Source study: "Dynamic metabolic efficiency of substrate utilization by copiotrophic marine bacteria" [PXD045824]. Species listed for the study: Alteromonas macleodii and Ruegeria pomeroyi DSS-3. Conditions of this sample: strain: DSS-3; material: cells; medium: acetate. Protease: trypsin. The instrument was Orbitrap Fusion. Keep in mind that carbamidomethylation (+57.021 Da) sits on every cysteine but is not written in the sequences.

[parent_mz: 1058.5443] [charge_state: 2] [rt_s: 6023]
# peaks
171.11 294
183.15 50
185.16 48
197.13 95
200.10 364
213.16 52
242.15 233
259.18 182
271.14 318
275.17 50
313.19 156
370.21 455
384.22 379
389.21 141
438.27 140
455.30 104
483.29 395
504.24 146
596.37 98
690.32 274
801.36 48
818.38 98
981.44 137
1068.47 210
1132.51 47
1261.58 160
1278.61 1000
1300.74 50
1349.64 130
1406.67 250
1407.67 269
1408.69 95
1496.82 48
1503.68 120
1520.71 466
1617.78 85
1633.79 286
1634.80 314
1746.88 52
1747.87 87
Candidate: VAAQIINGAPLSYQWDNGAK
Estimated confidence: 0.99
Alternative assignments: none
Modifications: none | Molecular formula: C95H146N26O29 | Calculated monoisotopic mass: 2115.0749 Da | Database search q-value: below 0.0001 | Protein match: Cellulose-binding domain protein (SPO0844, Q5LV58) | Measured neutral mass: 2115.074 Da | Order not fixed by the main ion series: V1-A2, P10-L11, G18-K20
Assigned peaks: b2+ (171.11); internal-AQ (200.10); b3+ (242.15); internal-AAQ (271.14); y3+ (275.17); internal-AQI (313.19); b4+ (370.21); internal-AAQI (384.22); y4+ (389.21); a5+ (455.30); b5+ (483.29); y5+ (504.24); b6+ (596.37); y6+ (690.32); y7+ (818.38); y8+ (981.44); y9+ (1068.47); y11-NH3+ (1261.58); y11+ (1278.61); y12+ (1349.64); y13+ (1406.67); y13+ isotope (1407.67); y14-NH3+ (1503.68); y14+ (1520.71); y15+ (1633.79); y15+ isotope (1634.80); y16+ (1746.88); y16+ isotope (1747.87)